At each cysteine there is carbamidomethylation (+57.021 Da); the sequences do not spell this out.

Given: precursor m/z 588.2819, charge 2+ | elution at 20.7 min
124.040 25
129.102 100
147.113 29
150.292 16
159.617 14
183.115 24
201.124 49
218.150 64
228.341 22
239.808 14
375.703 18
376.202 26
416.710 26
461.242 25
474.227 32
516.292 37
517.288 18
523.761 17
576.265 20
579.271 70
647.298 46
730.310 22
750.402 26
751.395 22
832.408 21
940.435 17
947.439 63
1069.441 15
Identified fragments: 147.113: y1 +K, 218.150: y2 +A, 461.242: y5 +GAD, 576.265: y6 +D, 647.298: y7 +A, 832.408: y9 +GK, 416.710: y9^2, 947.439: y10 +D, 474.227: y10^2, 523.761: y11^2 +V, 129.102: y1-H2O, 201.124: a2, 579.271: precursor-H2O^2
Ranking: {"EVDGKADGADAK": 0.99}
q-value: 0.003; Species: Mus musculus; Stretches of unproven order: G4-K5, G8-D10

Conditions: Sample from Mus musculus. The study checks by N-glycoproteomics whether knocking out Fut8, the enzyme that adds core fucose, removes core fucosylation from mouse platelet proteins. Platelet lysates from healthy wild-type mice (n = 3) and Fut8 knockout mice (n = 3) were compared. The sample: material: platelet lysate; extract: HILIC glycopeptide enrichment of tryptic peptides. The enzyme used for digestion was trypsin. The instrument in this experiment was Orbitrap Exploris 480; ions were fragmented by HCD.